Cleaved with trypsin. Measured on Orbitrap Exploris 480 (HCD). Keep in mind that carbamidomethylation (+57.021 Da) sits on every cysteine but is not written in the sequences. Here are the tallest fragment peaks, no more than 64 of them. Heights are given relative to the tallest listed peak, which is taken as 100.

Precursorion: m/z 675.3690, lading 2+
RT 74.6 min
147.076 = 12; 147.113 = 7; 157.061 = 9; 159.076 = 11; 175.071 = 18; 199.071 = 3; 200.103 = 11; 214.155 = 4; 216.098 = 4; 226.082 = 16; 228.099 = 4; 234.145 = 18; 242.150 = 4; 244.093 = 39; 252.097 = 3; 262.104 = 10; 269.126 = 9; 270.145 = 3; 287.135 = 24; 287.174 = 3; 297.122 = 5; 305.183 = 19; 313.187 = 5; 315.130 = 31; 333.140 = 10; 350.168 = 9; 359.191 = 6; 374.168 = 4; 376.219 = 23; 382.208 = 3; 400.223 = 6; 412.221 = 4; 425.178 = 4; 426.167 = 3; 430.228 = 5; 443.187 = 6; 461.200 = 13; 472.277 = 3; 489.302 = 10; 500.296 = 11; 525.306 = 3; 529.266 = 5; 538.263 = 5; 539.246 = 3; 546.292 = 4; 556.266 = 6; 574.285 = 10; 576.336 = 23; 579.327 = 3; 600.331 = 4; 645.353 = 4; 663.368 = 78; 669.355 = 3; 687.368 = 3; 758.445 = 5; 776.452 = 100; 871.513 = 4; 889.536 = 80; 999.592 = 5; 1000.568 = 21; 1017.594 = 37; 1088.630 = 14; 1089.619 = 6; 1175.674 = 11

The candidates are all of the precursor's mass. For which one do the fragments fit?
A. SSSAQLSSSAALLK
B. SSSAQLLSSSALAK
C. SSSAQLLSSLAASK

Best fit: C
b and y ions matched to peaks: 11 for A, 15 for B and 18 for C.

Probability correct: 99%
Annotation: a_2 (147.076), y_1 (147.113), b_2-H2O (157.061), int. SA (159.076), b_2 (175.071), int. AQ (200.103), int. QL-CO (214.155), y_2 (234.145), int. QL (242.150), b_3-H2O (244.093), b_3 (262.104), int. SAQ-H2O (269.126), int. SAQ (287.135), y_3-H2O (287.174), y_3 (305.183), int. AQL (313.187), b_4-H2O (315.130), b_4 (333.140), y_4-NH3 (359.191), int. SSAQ (374.168), y_4 (376.219), int. SAQL (400.223), b_5-H2O (443.187), b_5 (461.200), y_5-NH3 (472.277), y_5 (489.302), y_10-H2O^2+ (500.296), a_6 (546.292), b_6 (574.285), y_6 (576.336), y_12-H2O^2+ (579.327), y_7-H2O (645.353), y_7 (663.368), b_7-H2O (669.355), b_7 (687.368), y_8-H2O (758.445), y_8 (776.452), y_9 (889.536), y_10-H2O (999.592), y_10-NH3 (1000.568), y_10 (1017.594), y_11 (1088.630), y_12 (1175.674)